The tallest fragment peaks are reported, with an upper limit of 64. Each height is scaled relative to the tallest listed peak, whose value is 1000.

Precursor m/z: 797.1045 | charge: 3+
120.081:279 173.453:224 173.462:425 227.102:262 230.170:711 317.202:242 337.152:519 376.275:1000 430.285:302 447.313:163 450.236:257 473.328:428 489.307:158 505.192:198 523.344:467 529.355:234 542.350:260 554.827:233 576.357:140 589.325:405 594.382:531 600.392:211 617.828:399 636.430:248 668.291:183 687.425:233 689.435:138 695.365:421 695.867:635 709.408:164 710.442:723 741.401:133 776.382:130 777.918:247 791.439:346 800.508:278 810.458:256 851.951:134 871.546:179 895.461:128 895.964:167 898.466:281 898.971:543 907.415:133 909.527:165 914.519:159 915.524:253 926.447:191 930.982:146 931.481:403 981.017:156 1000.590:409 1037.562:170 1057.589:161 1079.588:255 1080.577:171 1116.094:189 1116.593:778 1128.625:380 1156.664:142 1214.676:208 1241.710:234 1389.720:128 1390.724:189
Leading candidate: [TMT6plex]-SLVASLAEPDFVVTDFAK[TMT6plex] plus a sodium ion in place of a proton (+21.982 Da), site not determined (prob. 0.90)
Organism: Homo sapiens; Neutral mass: 2388.292 Da
Assigned peaks:
120.081:279[imm(F)] 173.453:224[unassigned] 173.462:425[unassigned] 227.102:262[unassigned] 230.170:711[intact tag] 317.202:242[b1] 337.152:519[unassigned] 376.275:1000[y1] 430.285:302[b2] 447.313:163[y2] 450.236:257[unassigned] 473.328:428[unassigned] 489.307:158[unassigned] 505.192:198[unassigned] 523.344:467[unassigned] 529.355:234[b3] 542.350:260[unassigned] 554.827:233[unassigned] 576.357:140[unassigned] 589.325:405[unassigned] 594.382:531[y3] 600.392:211[b4] 617.828:399[unassigned] 636.430:248[unassigned] 668.291:183[unassigned] 687.425:233[b5] 689.435:138[unassigned] 695.365:421[y10^2] 695.867:635[y10^2 isotope] 709.408:164[y4] 710.442:723[unassigned] 741.401:133[unassigned] 776.382:130[unassigned] 777.918:247[unassigned] 791.439:346[p-17^3] 800.508:278[b6] 810.458:256[y5] 851.951:134[y13^2] 871.546:179[b7] 895.461:128[y14^2] 895.964:167[y14^2 isotope] 898.466:281[unassigned] 898.971:543[unassigned] 907.415:133[unassigned] 909.527:165[y6] 914.519:159[unassigned] 915.524:253[unassigned] 926.447:191[unassigned] 930.982:146[y15^2] 931.481:403[unassigned] 981.017:156[unassigned] 1000.590:409[b8] 1037.562:170[unassigned] 1057.589:161[unassigned] 1079.588:255[unassigned] 1080.577:171[unassigned] 1116.094:189[unassigned] 1116.593:778[unassigned] 1128.625:380[unassigned] 1156.664:142[unassigned] 1214.676:208[unassigned] 1241.710:234[unassigned] 1389.720:128[y10] 1390.724:189[y10 isotope]

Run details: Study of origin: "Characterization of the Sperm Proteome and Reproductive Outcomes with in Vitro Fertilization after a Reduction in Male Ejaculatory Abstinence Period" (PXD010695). The sample was obtained from Homo sapiens. Recorded for this sample: material: sperm from semen; clinical group: normal. Peptides were produced with trypsin as the protease. Fragmentation: HCD; instrument: Orbitrap Fusion.